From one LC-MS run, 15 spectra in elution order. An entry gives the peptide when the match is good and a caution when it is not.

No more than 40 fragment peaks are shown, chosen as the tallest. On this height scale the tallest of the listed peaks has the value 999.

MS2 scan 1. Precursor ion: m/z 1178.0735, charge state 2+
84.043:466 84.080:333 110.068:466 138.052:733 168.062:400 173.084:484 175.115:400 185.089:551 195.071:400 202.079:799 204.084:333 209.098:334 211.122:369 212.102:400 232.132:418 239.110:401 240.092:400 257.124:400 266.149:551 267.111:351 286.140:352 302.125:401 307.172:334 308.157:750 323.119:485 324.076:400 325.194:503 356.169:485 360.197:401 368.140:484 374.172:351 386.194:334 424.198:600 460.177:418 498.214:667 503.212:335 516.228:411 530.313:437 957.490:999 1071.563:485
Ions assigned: 175.115: y1, 232.132: y2, 360.197: y3, 530.313: y5, 957.490: y9, 1071.563: y10, 212.102: b2, 325.194: b3, 195.071: b2-NH3, 307.172: b3-H2O, 308.157: b3-NH3, 257.124: int. ANA, 286.140: int. AVN[Deamidated], 84.043: Imm-Q-NH3
What it could be:
1) NPISGSAVN[Deamidated]SAGIDNNQANAVQGR - uncertain
2) NPISGSAVNSAGIDN[Deamidated]NQANAVQGR - outside chance
3) NPISGSAVNSAGIDNNQANAVQGR via the M+1 peak - outside chance
4) NPISGSAVNSAGIDNNQAN[Deamidated]AVQGR - outside chance
Precursor neutral mass: 2354.132 Da

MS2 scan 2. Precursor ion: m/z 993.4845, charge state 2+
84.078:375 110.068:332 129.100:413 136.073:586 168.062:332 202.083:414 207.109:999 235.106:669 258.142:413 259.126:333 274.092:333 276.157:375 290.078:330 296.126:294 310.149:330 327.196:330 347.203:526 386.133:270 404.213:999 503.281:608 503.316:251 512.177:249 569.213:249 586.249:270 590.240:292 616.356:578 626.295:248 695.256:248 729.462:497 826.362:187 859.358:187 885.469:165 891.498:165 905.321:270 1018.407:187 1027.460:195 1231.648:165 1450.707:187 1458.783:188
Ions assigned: 276.157: y2, 347.203: y3, 404.213: y4, 503.281: y5, 616.356: y6, 729.462: y7, 1231.648: y11, 826.362: y15++, 235.106: b2, 129.100: y1-H2O, 258.142: y2-H2O, 259.126: y2-NH3, 207.109: a2, 290.078: int. C[Carbamidomethyl]E, 327.196: int. NVL, 84.078: Imm-K-NH3, 136.073: Imm-Y
What it could be:
1) AYVESGM[Oxidation]C[Carbamidomethyl]ENVLIVGAEK via the M+1 peak - secure
Matched intensity: 60% | Precursor neutral mass: 1984.954 Da (M+1 peak)

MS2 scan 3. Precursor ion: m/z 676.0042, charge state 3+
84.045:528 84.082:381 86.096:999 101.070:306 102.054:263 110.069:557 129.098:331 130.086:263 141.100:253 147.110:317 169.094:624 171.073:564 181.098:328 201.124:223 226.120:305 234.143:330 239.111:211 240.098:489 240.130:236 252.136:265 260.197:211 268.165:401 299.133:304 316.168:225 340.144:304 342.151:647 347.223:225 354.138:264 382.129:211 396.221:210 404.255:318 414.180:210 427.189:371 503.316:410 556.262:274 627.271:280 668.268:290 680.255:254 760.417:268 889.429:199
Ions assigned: -
What it could be: no peptide assigned
Precursor neutral mass: 2024.991 Da

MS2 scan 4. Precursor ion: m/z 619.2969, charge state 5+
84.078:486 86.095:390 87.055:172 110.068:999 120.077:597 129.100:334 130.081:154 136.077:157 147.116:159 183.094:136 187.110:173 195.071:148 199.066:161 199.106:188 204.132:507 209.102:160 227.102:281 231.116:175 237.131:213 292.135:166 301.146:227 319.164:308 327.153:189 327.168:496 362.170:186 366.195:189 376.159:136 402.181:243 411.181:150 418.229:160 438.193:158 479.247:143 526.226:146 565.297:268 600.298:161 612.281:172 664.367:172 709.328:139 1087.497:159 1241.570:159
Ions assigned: 147.116: y1, 204.132: y2, 319.164: y3, 418.229: y4, 565.297: y5, 664.367: y6, 301.146: b2, 411.181: b6++, 129.100: y1-H2O, 187.110: y2-NH3, 402.181: b6-H2O++, 362.170: int. FVD, 84.078: Imm-K-NH3, 86.095: Imm-L/I, 87.055: Imm-N, 136.077: Imm-Y
What it could be:
1) [Carbamidomethyl]-KDMQFNDTTAHIEVNPETYHVFVDGK - outside chance
2) KDMQFNDTTAHIEVNPETYH[Carbamidomethyl]VFVDGK - outside chance
3) KDMQFNDTTAH[Carbamidomethyl]IEVNPETYHVFVDGK - outside chance
Precursor neutral mass: 3091.448 Da

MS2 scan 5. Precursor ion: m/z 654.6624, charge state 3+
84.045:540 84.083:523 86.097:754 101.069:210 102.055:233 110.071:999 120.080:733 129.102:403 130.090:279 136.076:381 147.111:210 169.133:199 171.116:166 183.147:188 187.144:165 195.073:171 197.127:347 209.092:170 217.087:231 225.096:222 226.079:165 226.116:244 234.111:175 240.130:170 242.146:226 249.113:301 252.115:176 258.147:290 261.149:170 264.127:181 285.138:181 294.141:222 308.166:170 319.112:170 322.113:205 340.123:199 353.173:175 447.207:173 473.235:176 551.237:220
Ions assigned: 147.111: y1, 171.116: b2, 258.147: b3, 129.102: y1-H2O, 130.090: y1-NH3, 240.130: b3-H2O, 242.146: int. IAG, 84.083: Imm-K-NH3, 86.097: Imm-L/I, 136.076: Imm-Y
What it could be:
1) LGSIAGTYSYPGGNVYGASK - uncertain
2) SIETELDTLETQARNNK - outside chance
Precursor neutral mass: 1960.965 Da

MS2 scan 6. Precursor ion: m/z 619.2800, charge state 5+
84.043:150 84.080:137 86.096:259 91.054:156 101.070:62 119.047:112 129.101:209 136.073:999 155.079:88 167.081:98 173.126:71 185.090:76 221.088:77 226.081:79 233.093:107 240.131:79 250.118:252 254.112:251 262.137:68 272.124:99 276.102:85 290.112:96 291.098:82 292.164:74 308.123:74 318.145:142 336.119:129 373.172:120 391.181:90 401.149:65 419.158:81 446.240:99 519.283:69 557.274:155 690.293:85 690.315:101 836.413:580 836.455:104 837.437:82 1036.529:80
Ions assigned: 262.137: y2, 391.181: y3, 519.283: y4, 836.413: y7, 1036.529: y9, 336.119: b3, 129.101: y1-H2O, 373.172: y3-H2O, 419.158: b4-CH4SO, 308.123: a3, 155.079: int. PG, 167.081: int. PS-H2O, 185.090: int. PS, 221.088: int. GY, 254.112: int. PSS-H2O, 272.124: int. PSS, 276.102: int. M[Oxidation]Q, 292.164: int. YK, 318.145: int. PGY, 446.240: int. PGYK, 690.315: int. PGYKED, 84.043: Imm-E-H2O, 84.080: Imm-K-NH3, 86.096: Imm-L/I, 101.070: Imm-Q, 136.073: Imm-Y
What it could be:
1) DGYM[Oxidation]QN[Deamidated]GYYGSLQNYTPSSLPGYKEDK - outside chance
2) DGYM[Oxidation]QNGYYGSLQNYTPSSLPGYKEDK via the M+1 peak - outside chance
3) DGYM[Oxidation]QNGYYGSLQN[Deamidated]YTPSSLPGYKEDK - outside chance
Precursor neutral mass: 3091.364 Da

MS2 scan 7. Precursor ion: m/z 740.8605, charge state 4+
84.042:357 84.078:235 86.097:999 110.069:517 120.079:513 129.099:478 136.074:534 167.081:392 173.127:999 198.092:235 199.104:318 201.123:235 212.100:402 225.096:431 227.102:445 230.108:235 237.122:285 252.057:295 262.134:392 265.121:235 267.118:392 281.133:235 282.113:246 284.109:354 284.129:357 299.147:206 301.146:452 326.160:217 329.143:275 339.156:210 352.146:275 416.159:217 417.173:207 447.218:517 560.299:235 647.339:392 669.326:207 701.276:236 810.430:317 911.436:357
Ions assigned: 262.134: y2, 447.218: y4, 560.299: y5, 647.339: y6, 810.430: y7, 911.436: y8, 201.123: b2, 129.099: y1-H2O, 173.127: a2, 301.146: int. ATQ, 352.146: int. TYS, 84.042: Imm-E-H2O, 84.078: Imm-K-NH3, 86.097: Imm-L/I, 110.069: Imm-H, 136.074: Imm-Y
What it could be:
1) SLQNM[Oxidation]THATQNPNSPEGLLTYSLNADK - favoured
2) SLQNMTHSTQNPNSPEGLLTYSLNADK - outside chance
Precursor neutral mass: 2959.413 Da

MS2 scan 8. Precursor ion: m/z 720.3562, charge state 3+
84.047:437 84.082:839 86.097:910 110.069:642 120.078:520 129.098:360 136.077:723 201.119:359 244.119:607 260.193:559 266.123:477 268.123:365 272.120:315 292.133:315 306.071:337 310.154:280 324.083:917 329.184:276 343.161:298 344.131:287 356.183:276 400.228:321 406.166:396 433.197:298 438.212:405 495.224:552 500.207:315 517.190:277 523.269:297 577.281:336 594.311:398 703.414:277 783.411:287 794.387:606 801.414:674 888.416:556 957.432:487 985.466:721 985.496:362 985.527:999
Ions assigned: 329.184: y3, 400.228: y4, 801.414: y7, 888.416: y8, 985.496: y9, 272.120: b3, 783.411: y7-H2O, 244.119: a3, 84.047: Imm-E-H2O, 136.077: Imm-Y
What it could be:
1) N[Deamidated]GVVENYQAVVPSTWNAGPR - probable
Matched intensity: 24% | Precursor neutral mass: 2158.047 Da

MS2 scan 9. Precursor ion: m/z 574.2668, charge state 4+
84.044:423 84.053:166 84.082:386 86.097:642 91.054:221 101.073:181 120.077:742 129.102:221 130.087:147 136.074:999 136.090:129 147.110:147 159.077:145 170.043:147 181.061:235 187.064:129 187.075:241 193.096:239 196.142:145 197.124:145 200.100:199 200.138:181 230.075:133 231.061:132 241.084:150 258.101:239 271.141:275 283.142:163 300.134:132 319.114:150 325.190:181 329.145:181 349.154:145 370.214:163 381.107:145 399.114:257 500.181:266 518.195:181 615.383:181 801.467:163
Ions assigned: 147.110: y1, 615.383: y6, 801.467: y8, 129.102: y1-H2O, 130.087: y1-NH3, 399.114: b4-H2O, 271.141: int. AAQ, 329.145: int. GEAA, 349.154: int. GYQ, 370.214: int. AAQV, 84.044: Imm-E-H2O, 84.082: Imm-K-NH3, 86.097: Imm-L/I, 101.073: Imm-Q, 136.074: Imm-Y
What it could be:
1) EDDGFYM[Oxidation]SAGYQIGEAAQVVK - uncertain
Precursor neutral mass: 2293.038 Da

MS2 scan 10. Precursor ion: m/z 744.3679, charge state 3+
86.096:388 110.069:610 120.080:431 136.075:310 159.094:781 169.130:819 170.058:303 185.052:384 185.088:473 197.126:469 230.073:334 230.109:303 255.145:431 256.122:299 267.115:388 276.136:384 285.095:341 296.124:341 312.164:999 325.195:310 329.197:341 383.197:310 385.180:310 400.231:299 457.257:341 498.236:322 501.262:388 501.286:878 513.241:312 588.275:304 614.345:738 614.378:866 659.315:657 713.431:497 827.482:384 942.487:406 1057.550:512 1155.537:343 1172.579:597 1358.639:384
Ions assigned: 329.197: y3, 400.231: y4, 501.286: y5, 614.378: y6, 713.431: y7, 827.482: y8, 942.487: y9, 1057.550: y10, 1172.579: y11, 1358.639: y12, 230.109: b2, 255.145: y2-NH3, 312.164: y3-NH3, 383.197: y4-NH3, 1155.537: y11-NH3, 385.180: b4-NH3, 588.275: b6-H2O, 659.315: b7-H2O, 276.136: int. AFG, 325.195: int. GAPV, 498.236: int. PVWD, 86.096: Imm-L/I, 120.080: Imm-F, 159.094: Imm-W
What it could be:
1) QTTAFGAPVWDDN[Deamidated]NVITAGPR - probable
2) QTTAFGAPVWDDNN[Deamidated]VITAGPR - outside chance
Matched intensity: 63% | Precursor neutral mass: 2230.082 Da

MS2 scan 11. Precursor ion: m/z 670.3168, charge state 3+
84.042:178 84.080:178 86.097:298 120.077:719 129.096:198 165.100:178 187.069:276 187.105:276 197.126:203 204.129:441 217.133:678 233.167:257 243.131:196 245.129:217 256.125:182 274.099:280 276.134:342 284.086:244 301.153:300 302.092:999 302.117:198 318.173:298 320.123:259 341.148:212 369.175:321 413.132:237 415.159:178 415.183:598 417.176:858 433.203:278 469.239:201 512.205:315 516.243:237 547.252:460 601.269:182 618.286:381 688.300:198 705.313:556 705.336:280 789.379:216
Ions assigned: 204.129: y2, 318.173: y3, 433.203: y4, 547.252: y5, 618.286: y6, 705.313: y7, 302.092: b3, 415.183: b4, 789.379: b7, 187.105: y2-NH3, 301.153: y3-NH3, 601.269: y6-NH3, 688.300: y7-NH3, 284.086: b3-H2O, 274.099: a3, 187.069: int. GE, 197.126: int. VP, 217.133: int. PF-CO, 243.131: int. EL, 245.129: int. PF, 276.134: int. FQ, 320.123: int. FGD, 415.159: int. ANDN, 417.176: int. PFGD, 516.243: int. PFGDV, 84.042: Imm-E-H2O, 84.080: Imm-K-NH3, 86.097: Imm-L/I
What it could be:
1) N[Deamidated]GELFQVPFGDVSANDNGK - secure
Matched intensity: 75% | Precursor neutral mass: 2007.929 Da

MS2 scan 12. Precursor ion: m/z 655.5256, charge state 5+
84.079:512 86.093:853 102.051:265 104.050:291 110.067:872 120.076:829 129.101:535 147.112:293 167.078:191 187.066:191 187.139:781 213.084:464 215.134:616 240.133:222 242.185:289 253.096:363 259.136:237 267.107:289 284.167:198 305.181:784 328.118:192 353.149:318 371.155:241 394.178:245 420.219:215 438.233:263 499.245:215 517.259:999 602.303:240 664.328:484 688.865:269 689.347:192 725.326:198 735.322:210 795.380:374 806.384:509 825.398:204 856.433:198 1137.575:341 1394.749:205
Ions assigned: -
What it could be: unknown
Precursor neutral mass: 3272.592 Da

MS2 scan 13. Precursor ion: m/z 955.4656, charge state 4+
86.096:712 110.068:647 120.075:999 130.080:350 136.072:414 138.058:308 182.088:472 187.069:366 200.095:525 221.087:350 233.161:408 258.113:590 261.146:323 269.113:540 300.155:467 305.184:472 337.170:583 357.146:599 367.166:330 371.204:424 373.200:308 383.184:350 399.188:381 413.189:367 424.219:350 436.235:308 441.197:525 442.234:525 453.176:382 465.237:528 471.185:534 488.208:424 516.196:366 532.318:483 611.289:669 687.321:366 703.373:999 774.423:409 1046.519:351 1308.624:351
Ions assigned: 305.184: y3, 1308.624: y13, 182.088: b2-H2O, 383.184: b4-NH3, 687.321: b7-H2O, 86.096: Imm-L/I
What it could be:
1) QASITM[Oxidation]GPSGN[Deamidated]GGAAGAFLDAALAQHVFNSANAGNDLSAK - outside chance
2) QASITM[Oxidation]GPSGNGGAAGAFLDAALAQHVFNSANAGNDLSAK via the M+1 peak - outside chance
Precursor neutral mass: 3817.833 Da

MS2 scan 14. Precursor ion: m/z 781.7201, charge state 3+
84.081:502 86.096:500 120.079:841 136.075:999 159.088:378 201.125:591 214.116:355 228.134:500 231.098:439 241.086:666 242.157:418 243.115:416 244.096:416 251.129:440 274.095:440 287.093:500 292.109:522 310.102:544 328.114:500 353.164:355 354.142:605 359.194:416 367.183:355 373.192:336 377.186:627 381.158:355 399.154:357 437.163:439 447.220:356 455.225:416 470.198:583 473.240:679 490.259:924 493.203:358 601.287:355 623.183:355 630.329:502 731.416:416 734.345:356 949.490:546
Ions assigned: 490.259: y4, 731.416: y6, 949.490: y8, 734.345: b7, 359.194: y3-NH3, 473.240: y4-NH3, 601.287: y5-NH3, 241.086: b2-H2O, 328.114: b3-H2O, 399.154: b4-H2O, 470.198: b5-H2O, 231.098: a2, 214.116: int. VN, 228.134: int. QV, 373.192: int. MIQ, 377.186: int. VNY, 84.081: Imm-K-NH3, 86.096: Imm-L/I, 120.079: Imm-F, 136.075: Imm-Y
What it could be:
1) EESAAFVGVNYQVSMIQNQTK - uncertain
Precursor neutral mass: 2342.138 Da

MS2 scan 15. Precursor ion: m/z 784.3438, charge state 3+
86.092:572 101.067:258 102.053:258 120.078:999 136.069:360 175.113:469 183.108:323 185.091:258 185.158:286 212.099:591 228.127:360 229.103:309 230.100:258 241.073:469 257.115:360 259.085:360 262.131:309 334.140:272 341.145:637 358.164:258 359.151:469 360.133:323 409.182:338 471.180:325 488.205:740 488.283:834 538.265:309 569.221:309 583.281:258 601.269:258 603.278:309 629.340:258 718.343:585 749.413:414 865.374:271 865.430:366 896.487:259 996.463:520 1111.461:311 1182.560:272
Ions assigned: 175.113: y1, 488.283: y4, 718.343: y6, 865.430: y7, 996.463: y8, 1111.461: y9, 359.151: b3, 488.205: b4, 601.269: b5, 358.164: y3-NH3, 212.099: b2-H2O, 341.145: b3-H2O, 583.281: b5-H2O, 101.067: a1, 334.140: int. FAD, 569.221: int. YEEF, 102.053: Imm-E, 120.078: Imm-F
What it could be:
1) [Carbamidomethyl]-ATEEIYEEFADMFDDLAER - favoured
Precursor neutral mass: 2350.010 Da

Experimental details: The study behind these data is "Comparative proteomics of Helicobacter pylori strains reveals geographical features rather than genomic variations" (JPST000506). Experimental condition: organism: Helicobacter pylori. Proteins were proteolysed with trypsin.